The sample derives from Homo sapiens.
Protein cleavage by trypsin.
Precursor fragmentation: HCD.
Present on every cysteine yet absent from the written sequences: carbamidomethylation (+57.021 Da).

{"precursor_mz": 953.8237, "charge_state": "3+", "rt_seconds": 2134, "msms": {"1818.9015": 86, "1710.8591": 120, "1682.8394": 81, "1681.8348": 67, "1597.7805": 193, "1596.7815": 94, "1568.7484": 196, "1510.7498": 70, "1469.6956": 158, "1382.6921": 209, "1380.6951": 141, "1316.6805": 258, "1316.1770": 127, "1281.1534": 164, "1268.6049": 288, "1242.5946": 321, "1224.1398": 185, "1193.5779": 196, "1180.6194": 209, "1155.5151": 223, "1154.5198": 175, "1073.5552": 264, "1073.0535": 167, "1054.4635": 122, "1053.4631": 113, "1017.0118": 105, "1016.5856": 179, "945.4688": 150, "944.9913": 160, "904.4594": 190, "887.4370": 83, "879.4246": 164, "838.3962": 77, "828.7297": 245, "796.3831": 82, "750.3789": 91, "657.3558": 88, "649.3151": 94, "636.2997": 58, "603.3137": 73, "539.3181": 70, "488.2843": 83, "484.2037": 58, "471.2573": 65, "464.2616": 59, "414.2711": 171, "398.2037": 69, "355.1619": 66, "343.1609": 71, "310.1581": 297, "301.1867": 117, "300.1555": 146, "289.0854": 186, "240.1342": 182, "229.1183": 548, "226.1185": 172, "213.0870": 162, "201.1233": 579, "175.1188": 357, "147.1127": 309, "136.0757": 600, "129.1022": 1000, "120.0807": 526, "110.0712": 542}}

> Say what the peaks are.
immonium H 110.0712; immonium F 120.0807; y1-H2O 129.1022; y1 147.1127; a2 201.1233; b2 229.1183; b3 300.1555; int LNVH 464.2616; y4-NH3 471.2573; b5-NH3 484.2037; y4 488.2843; y5 603.3137; y6 750.3789; y7 879.4246; y18++ 1073.0535; y18++ 13C 1073.5552; y10 1193.5779; y23++ 1316.1770; y23++ 13C 1316.6805; y24++ 1380.6951; y12 1469.6956; y13 1568.7484; y14 1681.8348; y14 13C 1682.8394; y15 1818.9015

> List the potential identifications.
VEANSTLLNVHIVFEGEKEFDQNVK
Certainty: high, 99%

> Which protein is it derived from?
Cysteine and histidine-rich domain-containing protein 1 (CHORDC1, Q9UHD1), residues 257 to 281.

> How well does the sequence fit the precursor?
Since the calculated m/z is 953.8223, the error works out to +1.5 ppm.